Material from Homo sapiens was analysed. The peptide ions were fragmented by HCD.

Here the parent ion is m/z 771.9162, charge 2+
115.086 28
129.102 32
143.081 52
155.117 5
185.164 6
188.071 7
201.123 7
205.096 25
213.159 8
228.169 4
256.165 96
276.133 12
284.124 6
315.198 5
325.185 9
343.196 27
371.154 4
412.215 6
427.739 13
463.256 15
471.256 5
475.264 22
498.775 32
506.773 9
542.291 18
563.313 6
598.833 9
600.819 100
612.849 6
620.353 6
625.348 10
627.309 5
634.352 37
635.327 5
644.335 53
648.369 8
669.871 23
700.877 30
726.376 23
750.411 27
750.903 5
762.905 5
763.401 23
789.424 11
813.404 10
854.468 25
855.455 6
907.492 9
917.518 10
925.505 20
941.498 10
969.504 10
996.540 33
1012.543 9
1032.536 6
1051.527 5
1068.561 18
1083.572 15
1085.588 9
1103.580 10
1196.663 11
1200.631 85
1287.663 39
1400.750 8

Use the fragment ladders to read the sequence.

The precursor is at m/z 771.9162, its charge is 2+, and its neutral mass is 1541.818 Da.

Here is the y series, read from the C-terminus and starting from water plus a proton (19.018):
y1 205.096: +186.078 = W
y2 276.133: +71.037 = A
y4 475.264: +199.131 = a gap consistent with A + K
y 789.424: +314.160 = a gap consistent with K + W
y 917.518: +128.094 = K
y 1032.536: +115.018 = D
y 1103.580: +71.044 = A
y 1200.631: +97.051 = P
y 1287.663: +87.032 = S
y 1400.750: +113.087 = L/I
Whole peptide (MH+) minus the last y ion: 142.08 = perhaps A + A

Here is the b series, read from the N-terminus and starting from a proton (1.007):
b 143.081: +142.074 = perhaps A + A
b 256.165: +113.084 = L/I
b 343.196: +87.031 = S
b 855.455: +512.259 = a gap (residues unknown)
b 969.504: +114.049 = N
b 1068.561: +99.057 = V
b 1196.663: +128.102 = K
Subtracting water and the last b ion from MH+: 328.15 = a gap (residues unknown)

Across the two ladders, b 855.455 to the complement of y 789.424: 101.05 = T
Across the two ladders, b 1196.663 to the complement of y 276.133: 71.04 = A

Result: [142.074]LSPADKTNVKAAW, incomplete where a mass is shown. Mass does not tell L from I, so L stands for either.

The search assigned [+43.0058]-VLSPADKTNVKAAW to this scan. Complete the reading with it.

[+43.0058]-V weighs 142.074, for the gap of 142.074.
The whole peptide comes to 1541.820 Da, against 1541.818 measured.

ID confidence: confident, 99%
Peak identities: 205.096 y1, 276.133 y2, 475.264 y4, 789.424 y7, 917.518 y8, 1032.536 y9, 1103.580 y10, 1200.631 y11, 600.819 y11 2+, 1287.663 y12, 644.335 y12 2+, 1400.750 y13, 700.877 y13 2+, 143.081 b1, 256.165 b2, 343.196 b3, 855.455 b8, 969.504 b9, 1068.561 b10, 1196.663 b11, 598.833 b11 2+, 634.352 b12 2+, 669.871 b13 2+, 635.327 y12-H2O 2+, 325.185 b3-H2O, 625.348 b12-H2O 2+, 115.086 a1, 228.169 a2, 315.198 a3, 941.498 a9, 762.905 p-H2O 2+, 763.401 p-NH3 2+, 201.123 internal-LS, 284.124 internal-PAD, 371.154 internal-SPAD, 412.215 internal-PADK, 627.309 internal-PADKTN